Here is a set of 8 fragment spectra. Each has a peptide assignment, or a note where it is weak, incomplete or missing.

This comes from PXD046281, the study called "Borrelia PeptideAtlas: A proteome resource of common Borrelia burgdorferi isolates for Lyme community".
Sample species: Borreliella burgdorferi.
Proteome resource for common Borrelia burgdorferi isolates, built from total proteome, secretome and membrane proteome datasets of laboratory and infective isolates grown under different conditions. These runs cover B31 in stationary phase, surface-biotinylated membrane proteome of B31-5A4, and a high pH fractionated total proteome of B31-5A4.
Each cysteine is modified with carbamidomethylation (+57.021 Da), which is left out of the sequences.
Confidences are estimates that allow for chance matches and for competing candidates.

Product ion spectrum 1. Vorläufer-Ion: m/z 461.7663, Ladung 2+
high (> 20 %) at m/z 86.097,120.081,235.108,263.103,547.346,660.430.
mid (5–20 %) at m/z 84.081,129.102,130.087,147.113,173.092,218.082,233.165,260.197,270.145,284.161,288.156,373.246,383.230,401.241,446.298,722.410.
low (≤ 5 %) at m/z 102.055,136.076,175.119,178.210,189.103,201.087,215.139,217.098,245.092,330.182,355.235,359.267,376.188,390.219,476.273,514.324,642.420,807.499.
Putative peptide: N(+0.98)FITSVIK (confident, 99%)
PTMs: deamidation on N1
Mass error: +1.0 ppm
Share of listed intensity explained: 84%
Bonds covered: 7 of 7
Residues the ladder does not order: none
Interpreted peaks: 84.081 is imm. K-NH3 | 86.097 is imm. L/I | 120.081 is imm. F | 129.102 is y1-H2O | 130.087 is y1-NH3 | 147.113 is y1 | 215.139 is y4-NH3++ | 235.108 is a2 | 245.092 is b2-H2O | 260.197 is y2 | 263.103 is b2 | 270.145 is int TSV-H2O | 288.156 is int TSV | 359.267 is y3 | 376.188 is b3 | 401.241 is int ITSV | 446.298 is y4 | 547.346 is y5 | 642.420 is y6-H2O | 660.430 is y6 | 807.499 is y7

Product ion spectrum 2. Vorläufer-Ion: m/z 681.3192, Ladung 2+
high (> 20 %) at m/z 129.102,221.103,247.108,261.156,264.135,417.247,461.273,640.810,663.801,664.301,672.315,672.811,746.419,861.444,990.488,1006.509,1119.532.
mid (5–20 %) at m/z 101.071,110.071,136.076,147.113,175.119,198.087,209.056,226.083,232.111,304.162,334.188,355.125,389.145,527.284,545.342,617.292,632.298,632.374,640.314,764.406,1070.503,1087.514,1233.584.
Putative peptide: QNEEN(+0.98)NSKLER (probable, 95%)
PTMs: deamidation on N5
Mass error: +1.4 ppm
Share of listed intensity explained: 47%
Bonds covered: 10 of 10
Residues the ladder does not order: none
Interpreted peaks: 101.071 is a1 | 175.119 is y1 | 226.083 is b2-NH3 | 304.162 is y2 | 355.125 is b3-NH3 | 417.247 is y3 | 545.342 is y4 | 617.292 is y10++ | 632.374 is y5 | 672.315 is p-H2O++ | 672.811 is p-NH3++ | 746.419 is y6 | 861.444 is y7 | 990.488 is y8 | 1119.532 is y9 | 1233.584 is y10

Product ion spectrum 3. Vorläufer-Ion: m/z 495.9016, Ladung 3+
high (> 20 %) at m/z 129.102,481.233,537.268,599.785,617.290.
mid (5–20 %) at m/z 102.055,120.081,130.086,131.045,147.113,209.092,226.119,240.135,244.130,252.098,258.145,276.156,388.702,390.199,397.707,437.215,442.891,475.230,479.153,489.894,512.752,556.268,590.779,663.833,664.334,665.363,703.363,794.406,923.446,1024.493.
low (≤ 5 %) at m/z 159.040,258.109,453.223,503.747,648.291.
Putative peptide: (+42.01)-DKSSTEEKFNEK via the M+2 peak (probable, 90%)
PTMs: acetylation on the N-terminus
Share of listed intensity explained: 71%
Bonds covered: 11 of 11
Protein's organism: Borreliella burgdorferi
Residues the ladder does not order: none
Interpreted peaks: 102.055 is imm. E | 120.081 is imm. F | 129.102 is y1-H2O | 130.086 is y1-NH3 | 147.113 is y1 | 258.145 is a2 | 276.156 is y2 | 388.702 is y6-H2O++ | 390.199 is y3 | 397.707 is y6++ | 442.891 is y11+++ | 453.223 is y7-H2O++ | 503.747 is y8-H2O++ | 512.752 is y8++ | 537.268 is y4 | 556.268 is y9++ | 590.779 is y10-H2O++ | 599.785 is y10++ | 663.833 is y11++ | 664.334 is y11++ isotope | 665.363 is y5 | 794.406 is y6 | 923.446 is y7 | 1024.493 is y8

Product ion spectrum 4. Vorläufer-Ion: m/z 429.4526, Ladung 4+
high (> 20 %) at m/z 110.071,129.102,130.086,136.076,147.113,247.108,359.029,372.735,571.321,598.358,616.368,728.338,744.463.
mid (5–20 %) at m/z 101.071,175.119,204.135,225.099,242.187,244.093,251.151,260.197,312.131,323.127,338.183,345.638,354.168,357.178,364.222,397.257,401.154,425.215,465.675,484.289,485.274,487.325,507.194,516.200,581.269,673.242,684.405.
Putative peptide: not identified

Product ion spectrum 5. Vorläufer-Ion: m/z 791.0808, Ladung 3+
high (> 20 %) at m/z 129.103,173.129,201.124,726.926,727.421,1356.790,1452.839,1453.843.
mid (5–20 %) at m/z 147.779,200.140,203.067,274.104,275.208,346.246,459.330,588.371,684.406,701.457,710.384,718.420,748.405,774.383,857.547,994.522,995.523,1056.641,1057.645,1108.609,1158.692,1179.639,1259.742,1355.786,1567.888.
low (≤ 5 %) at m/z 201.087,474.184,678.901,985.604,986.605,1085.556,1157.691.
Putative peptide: no peptide assigned

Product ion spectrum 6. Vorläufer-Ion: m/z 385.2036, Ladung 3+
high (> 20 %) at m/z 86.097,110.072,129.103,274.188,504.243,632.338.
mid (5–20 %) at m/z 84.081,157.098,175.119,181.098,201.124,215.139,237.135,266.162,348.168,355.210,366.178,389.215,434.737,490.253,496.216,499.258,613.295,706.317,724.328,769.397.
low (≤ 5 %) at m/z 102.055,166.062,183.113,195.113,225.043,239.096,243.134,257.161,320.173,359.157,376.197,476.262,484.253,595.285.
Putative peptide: (+42.01)-IEVHKDDVR via the M+1 peak (confident, 99%)
PTMs: acetylation on the N-terminus
Share of listed intensity explained: 70%
Bonds covered: 8 of 8
Residues the ladder does not order: none
Interpreted peaks: 84.081 is imm. K-NH3 | 86.097 is imm. L/I | 102.055 is imm. E | 110.072 is imm. H | 175.119 is y1 | 195.113 is y3++ | 237.135 is int VH | 257.161 is y2-NH3 | 266.162 is int HK | 274.188 is y2 | 348.168 is int EVH-H2O | 359.157 is int KDD | 366.178 is int EVH | 376.197 is y6-H2O++ | 389.215 is y3 | 434.737 is y7++ | 490.253 is y8-H2O++ | 496.216 is int HKDD | 499.258 is y8++ | 504.243 is y4 | 632.338 is y5 | 769.397 is y6

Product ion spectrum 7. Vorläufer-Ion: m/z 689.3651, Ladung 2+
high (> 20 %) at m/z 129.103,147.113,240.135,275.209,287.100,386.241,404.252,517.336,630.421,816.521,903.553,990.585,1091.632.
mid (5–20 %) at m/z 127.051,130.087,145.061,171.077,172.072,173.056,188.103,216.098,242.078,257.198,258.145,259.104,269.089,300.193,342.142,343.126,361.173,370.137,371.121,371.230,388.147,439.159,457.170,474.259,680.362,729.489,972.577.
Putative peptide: N(+0.98)GNTSSSVILEKK (probable, 95%)
PTMs: deamidation on N1
Mass error: +0.7 ppm
Share of listed intensity explained: 91%
Bonds covered: 11 of 12
Residues the ladder does not order: N1-G2
Interpreted peaks: 129.103 is y1-H2O | 130.087 is y1-NH3 | 145.061 is a2 | 147.113 is y1 | 172.072 is int GN | 173.056 is b2 | 188.103 is int NT-CO | 216.098 is int NT | 240.135 is int EK-H2O | 257.198 is y2-H2O | 258.145 is int EK | 259.104 is a3 | 269.089 is b3-H2O | 275.209 is y2 | 287.100 is b3 | 300.193 is int SVI | 361.173 is int SSSV | 370.137 is b4-H2O | 371.121 is b4-NH3 | 371.230 is int LEK | 386.241 is y3-H2O | 388.147 is b4 | 404.252 is y3 | 457.170 is b5-H2O | 517.336 is y4 | 630.421 is y5 | 680.362 is p-H2O++ | 729.489 is y6 | 816.521 is y7 | 903.553 is y8 | 972.577 is y9-H2O | 990.585 is y9 | 1091.632 is y10

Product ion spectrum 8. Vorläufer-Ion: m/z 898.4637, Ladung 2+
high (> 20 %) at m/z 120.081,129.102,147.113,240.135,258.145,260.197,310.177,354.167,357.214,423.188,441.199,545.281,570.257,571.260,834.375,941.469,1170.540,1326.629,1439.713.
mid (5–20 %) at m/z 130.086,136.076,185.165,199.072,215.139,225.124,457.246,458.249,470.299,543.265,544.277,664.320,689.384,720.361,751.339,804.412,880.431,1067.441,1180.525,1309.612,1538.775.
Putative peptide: (+42.01)-TIVLGVNDHDINSDLK via the M+1 peak (confident, 99%)
PTMs: acetylation on the N-terminus
Share of listed intensity explained: 34%
Bonds covered: 9 of 15
Residues the ladder does not order: T1-I2, G5-V6, N7-D8, I11-D14
Interpreted peaks: 129.102 is y1-H2O | 130.086 is y1-NH3 | 147.113 is y1 | 260.197 is y2 | 357.214 is y3-H2O | 689.384 is y6 | 720.361 is y13++ | 804.412 is y7 | 941.469 is y8 | 1170.540 is y10 | 1309.612 is y12-NH3 | 1326.629 is y12 | 1439.713 is y13 | 1538.775 is y14